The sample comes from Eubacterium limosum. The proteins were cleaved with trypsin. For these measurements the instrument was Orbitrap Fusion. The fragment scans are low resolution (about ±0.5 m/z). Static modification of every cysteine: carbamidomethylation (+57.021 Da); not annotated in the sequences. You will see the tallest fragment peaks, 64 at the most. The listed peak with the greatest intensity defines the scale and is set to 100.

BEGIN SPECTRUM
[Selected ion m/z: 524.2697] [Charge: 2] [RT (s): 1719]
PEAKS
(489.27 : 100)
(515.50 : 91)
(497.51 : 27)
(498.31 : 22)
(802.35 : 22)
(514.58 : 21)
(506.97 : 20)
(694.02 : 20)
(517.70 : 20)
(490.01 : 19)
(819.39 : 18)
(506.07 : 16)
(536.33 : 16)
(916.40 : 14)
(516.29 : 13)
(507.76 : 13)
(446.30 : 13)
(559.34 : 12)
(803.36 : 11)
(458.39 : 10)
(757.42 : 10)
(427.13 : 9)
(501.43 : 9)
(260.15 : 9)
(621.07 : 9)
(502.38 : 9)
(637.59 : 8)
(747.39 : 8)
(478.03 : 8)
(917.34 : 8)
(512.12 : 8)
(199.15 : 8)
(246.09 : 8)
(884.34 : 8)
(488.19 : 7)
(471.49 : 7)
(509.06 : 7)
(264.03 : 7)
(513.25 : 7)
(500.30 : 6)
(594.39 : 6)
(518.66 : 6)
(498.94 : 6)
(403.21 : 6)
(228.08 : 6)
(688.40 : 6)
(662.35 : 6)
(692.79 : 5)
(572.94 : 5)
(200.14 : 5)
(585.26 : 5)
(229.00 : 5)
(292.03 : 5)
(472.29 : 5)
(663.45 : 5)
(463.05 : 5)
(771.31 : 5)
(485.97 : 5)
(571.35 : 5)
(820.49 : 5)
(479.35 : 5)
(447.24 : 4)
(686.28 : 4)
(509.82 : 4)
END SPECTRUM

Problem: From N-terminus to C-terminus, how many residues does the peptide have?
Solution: Number of residues: 8.

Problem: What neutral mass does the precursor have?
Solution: 1046.525 Da, calculated as (m/z − 1.00728) × 2.

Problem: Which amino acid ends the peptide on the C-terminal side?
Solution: The residue is lysine (K).

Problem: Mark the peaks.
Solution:
260.15 y2 +IK
446.30 y3 +W
559.34 y4 +L
688.40 y5 +E
802.35 y6 +N
916.40 y7 +N
246.09 b2 +MN
489.27 b4 +NE
228.08 b2-H2O
585.26 b5-NH3
771.31 b6-NH3
884.34 b7-NH3
515.50 parent-H2O++
447.24 y3 isotope
803.36 y6 isotope
917.34 y7 isotope

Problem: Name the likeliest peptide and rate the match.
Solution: MNNELWIK, firm, 99%

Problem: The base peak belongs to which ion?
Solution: The peak at m/z 489.27 is assigned to b4, which represents the first 4 residues (MNNE), charge 1+.

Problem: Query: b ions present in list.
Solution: b2 and b4.